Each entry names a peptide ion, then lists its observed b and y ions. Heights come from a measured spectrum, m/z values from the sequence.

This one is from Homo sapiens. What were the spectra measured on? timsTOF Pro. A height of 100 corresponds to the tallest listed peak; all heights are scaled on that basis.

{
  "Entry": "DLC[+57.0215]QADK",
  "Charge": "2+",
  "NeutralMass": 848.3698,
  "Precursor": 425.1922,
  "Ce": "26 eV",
  "peak_list": [[333.177, 69.6, "y(3)"], [461.235, 70.0, "y(4)"], [517.208, 24.6, "b(4)"], [588.245, 46.5, "b(5)"], [621.266, 100.0, "y(5)"], [734.350, 56.9, "y(6)"]]
}

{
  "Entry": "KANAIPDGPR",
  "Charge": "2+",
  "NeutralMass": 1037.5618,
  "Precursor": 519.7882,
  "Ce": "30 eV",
  "peak_list": [[329.193, 47.4, "y(3)"], [498.303, 33.2, "b(5)"], [541.273, 100.0, "y(5)"], [654.357, 13.7, "y(6)"], [725.394, 37.1, "y(7)"], [839.437, 85.2, "y(8)"], [910.474, 48.6, "y(9)"]]
}

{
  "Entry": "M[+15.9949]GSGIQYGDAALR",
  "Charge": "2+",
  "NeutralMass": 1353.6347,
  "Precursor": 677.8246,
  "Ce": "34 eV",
  "peak_list": [[349.118, 38.4, "b(4)"], [430.277, 100.0, "y(4)"], [590.260, 100.0, "b(6)"], [602.326, 94.2, "y(6)"], [765.389, 80.2, "y(7)"], [893.448, 20.9, "y(8)"], [1063.553, 76.8, "y(10)"], [1150.585, 50.0, "y(11)"]]
}

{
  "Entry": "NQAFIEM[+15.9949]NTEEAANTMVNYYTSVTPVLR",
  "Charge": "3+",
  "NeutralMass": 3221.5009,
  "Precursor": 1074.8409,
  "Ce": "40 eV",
  "peak_list": [[314.146, 66.9, "b(3)"], [484.324, 83.4, "y(4)"], [574.298, 58.9, "b(5)"], [585.372, 89.6, "y(5)"], [656.848, 100.0, "y(11)++"], [771.472, 74.9, "y(7)"], [822.427, 55.8, "y(14)++"], [872.520, 45.4, "y(8)"], [1035.583, 66.9, "y(9)"], [1198.647, 30.1, "y(10)"], [1394.589, 31.3, "b(12)"], [1411.758, 27.6, "y(12)"]]
}

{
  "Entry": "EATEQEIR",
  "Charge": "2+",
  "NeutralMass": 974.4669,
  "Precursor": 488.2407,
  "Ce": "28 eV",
  "peak_list": [[288.203, 61.4, "y(2)"], [417.246, 92.1, "y(3)"], [545.304, 61.4, "y(4)"], [674.347, 100.0, "y(5)"], [775.394, 72.5, "y(6)"]]
}

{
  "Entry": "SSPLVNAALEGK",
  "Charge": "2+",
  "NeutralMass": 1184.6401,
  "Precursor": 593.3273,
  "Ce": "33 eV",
  "peak_list": [[385.208, 64.9, "b(4)"], [446.261, 49.4, "y(4)"], [517.298, 34.5, "y(5)"], [588.335, 27.4, "y(6)"], [598.320, 34.5, "b(6)"], [702.378, 100.0, "y(7)"], [740.394, 63.7, "b(8)"], [801.446, 50.0, "y(8)"], [914.531, 53.0, "y(9)"], [1011.583, 71.4, "y(10)"]]
}

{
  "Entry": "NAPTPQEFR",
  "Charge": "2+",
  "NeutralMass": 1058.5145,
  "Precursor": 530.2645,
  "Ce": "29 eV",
  "peak_list": [[322.187, 25.3, "y(2)"], [451.230, 21.5, "y(3)"], [579.289, 21.7, "y(4)"], [676.341, 100.0, "y(5)"], [777.389, 31.2, "y(6)"], [874.442, 89.0, "y(7)"]]
}

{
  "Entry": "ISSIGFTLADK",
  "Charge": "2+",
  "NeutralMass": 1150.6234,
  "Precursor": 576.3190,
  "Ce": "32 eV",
  "peak_list": [[288.155, 100.0, "b(3)"], [333.177, 50.6, "y(3)"], [446.261, 59.0, "y(4)"], [547.309, 58.4, "y(5)"], [694.377, 25.9, "y(6)"], [706.377, 39.8, "b(7)"], [751.398, 50.0, "y(7)"], [864.483, 52.4, "y(8)"], [951.515, 54.8, "y(9)"], [1038.547, 49.4, "y(10)"]]
}

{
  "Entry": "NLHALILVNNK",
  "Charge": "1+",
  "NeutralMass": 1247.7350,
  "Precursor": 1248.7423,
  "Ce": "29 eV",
  "peak_list": [[365.193, 73.7, "b(3)"], [474.267, 52.6, "y(4)"], [549.314, 57.9, "b(5)"], [662.398, 98.9, "b(6)"], [700.435, 100.0, "y(6)"], [775.482, 63.1, "b(7)"], [874.551, 53.7, "b(8)"]]
}

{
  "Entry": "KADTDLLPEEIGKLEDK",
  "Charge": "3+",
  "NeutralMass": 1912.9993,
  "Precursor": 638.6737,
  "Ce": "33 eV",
  "peak_list": [[579.306, 84.5, "y(10)++"], [635.848, 95.7, "y(11)++"], [644.325, 78.5, "b(6)"], [689.383, 62.1, "y(6)"], [757.409, 100.0, "b(7)"], [884.454, 99.1, "b(16)++"], [1157.605, 18.1, "y(10)"]]
}

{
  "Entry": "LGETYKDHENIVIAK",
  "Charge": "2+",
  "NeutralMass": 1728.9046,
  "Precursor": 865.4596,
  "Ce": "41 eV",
  "peak_list": [[300.155, 71.0, "b(3)"], [331.234, 100.0, "y(3)"], [401.203, 43.0, "b(4)"], [692.361, 44.0, "b(6)"], [786.472, 37.0, "y(7)"], [923.531, 44.0, "y(8)"], [944.447, 31.0, "b(8)"], [1038.558, 32.5, "y(9)"], [1166.653, 33.5, "y(10)"], [1300.617, 39.0, "b(11)"], [1399.685, 12.0, "b(12)"]]
}

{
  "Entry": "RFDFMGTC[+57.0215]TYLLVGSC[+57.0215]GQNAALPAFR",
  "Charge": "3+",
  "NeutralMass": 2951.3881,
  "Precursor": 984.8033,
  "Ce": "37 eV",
  "peak_list": [[322.187, 75.4, "y(2)"], [393.224, 36.5, "y(3)"], [490.277, 88.1, "y(4)"], [558.734, 88.1, "b(9)++"], [566.272, 73.0, "b(4)"], [603.361, 61.1, "y(5)"], [640.265, 82.5, "b(10)++"], [674.398, 81.7, "y(6)"], [674.825, 100.0, "y(13)++"], [696.807, 55.6, "b(11)++"], [697.313, 76.2, "b(5)"], [724.359, 75.4, "y(14)++"], [745.436, 51.6, "y(7)"], [753.349, 67.5, "b(12)++"], [754.334, 62.7, "b(6)"], [780.901, 84.9, "y(15)++"], [831.394, 61.1, "b(14)++"], [837.443, 66.7, "y(16)++"], [859.478, 50.0, "y(8)"], [983.436, 46.0, "b(17)++"], [987.537, 49.2, "y(9)"], [1044.558, 55.6, "y(10)"], [1047.466, 61.9, "b(18)++"], [1140.006, 55.6, "b(20)++"], [1175.524, 62.7, "b(21)++"], [1204.589, 45.2, "y(11)"], [1232.066, 19.8, "b(22)++"], [1279.523, 54.0, "b(10)"], [1348.643, 84.1, "y(13)"], [1392.608, 82.5, "b(11)"]]
}